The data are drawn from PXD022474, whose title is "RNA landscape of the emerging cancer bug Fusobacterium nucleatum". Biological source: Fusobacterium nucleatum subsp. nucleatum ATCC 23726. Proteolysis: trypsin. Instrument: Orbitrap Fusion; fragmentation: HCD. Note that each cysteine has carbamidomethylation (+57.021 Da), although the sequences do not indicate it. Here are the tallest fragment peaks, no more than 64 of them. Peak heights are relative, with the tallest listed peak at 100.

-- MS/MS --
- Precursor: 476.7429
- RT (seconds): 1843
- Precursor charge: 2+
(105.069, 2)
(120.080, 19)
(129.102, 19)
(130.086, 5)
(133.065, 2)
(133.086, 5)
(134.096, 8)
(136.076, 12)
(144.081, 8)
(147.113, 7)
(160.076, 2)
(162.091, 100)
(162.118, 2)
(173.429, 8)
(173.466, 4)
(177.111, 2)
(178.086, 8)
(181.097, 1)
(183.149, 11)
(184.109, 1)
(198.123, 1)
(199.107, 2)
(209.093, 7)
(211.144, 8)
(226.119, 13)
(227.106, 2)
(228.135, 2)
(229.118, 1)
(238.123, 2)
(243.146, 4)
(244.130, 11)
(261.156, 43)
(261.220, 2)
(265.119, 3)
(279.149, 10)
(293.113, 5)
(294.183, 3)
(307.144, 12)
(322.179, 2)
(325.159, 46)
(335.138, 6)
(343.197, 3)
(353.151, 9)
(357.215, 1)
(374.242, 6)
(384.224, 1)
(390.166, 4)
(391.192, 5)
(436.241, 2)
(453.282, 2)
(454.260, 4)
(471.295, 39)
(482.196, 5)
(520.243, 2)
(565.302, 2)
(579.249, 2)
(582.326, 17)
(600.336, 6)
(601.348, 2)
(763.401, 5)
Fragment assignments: 147.11 = y1 +K, 261.16 = y2 +N, 374.24 = y3 +I, 471.30 = y4 +P, 600.34 = y5 +E, 763.40 = y6 +Y, 353.15 = b2 +(ac)-FY, 482.20 = b3 +E, 579.25 = b4 +P, 129.10 = y1-H2O, 130.09 = y1-NH3, 243.15 = y2-H2O, 244.13 = y2-NH3, 357.22 = y3-NH3, 453.28 = y4-H2O, 582.33 = y5-H2O, 335.14 = b2-H2O, 162.09 = a1, 325.16 = a2, 183.15 = int PI-CO, 199.11 = int EP-CO, 209.09 = int EP-H2O, 211.14 = int PI, 227.11 = int EP, 228.14 = int IN, 265.12 = int YE-CO, 293.11 = int YE, 390.17 = int YEP, 120.08 = imm F, 136.08 = imm Y
Best candidate: (ac)-FYEPINK
Chance of being right: 0.90
Could also be: none
Mods: acetylation on the N-terminus | Explained intensity: 77% | Precursor neutral mass: 951.471 Da | Residues whose order the peaks leave open: none